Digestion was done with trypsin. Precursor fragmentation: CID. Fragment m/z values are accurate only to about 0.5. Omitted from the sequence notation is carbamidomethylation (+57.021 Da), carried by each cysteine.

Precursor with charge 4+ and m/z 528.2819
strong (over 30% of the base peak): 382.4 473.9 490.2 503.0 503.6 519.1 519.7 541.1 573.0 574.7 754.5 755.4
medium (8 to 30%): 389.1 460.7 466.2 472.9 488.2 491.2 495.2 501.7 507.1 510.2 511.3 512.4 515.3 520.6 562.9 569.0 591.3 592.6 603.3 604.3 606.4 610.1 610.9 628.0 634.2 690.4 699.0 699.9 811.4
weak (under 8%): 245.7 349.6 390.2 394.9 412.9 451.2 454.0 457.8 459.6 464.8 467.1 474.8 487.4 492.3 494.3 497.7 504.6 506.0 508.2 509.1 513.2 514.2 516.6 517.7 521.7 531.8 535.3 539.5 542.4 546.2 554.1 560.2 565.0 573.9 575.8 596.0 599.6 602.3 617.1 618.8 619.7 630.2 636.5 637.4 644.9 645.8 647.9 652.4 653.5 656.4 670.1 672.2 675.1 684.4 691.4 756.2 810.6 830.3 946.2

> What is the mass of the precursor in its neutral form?
2109.098 Da; that is (m/z − 1.00728) times 4.

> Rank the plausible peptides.
DLRDLLLHDQCQITTLR - 90%

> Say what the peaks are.
389.1	y3
460.7	b11+++
490.2	y4
491.2	y4 isotope
503.6	b12+++
510.2	y8++
541.1	b13+++
574.7	b14+++
603.3	y5
604.3	y5 isotope
690.4	b11++
754.5	b12++
811.4	b13++ or a7

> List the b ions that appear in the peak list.
b11, b12, b13 and b14.

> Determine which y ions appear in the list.
y3, y4, y5 and y8.

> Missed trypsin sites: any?
1 missed: after R3.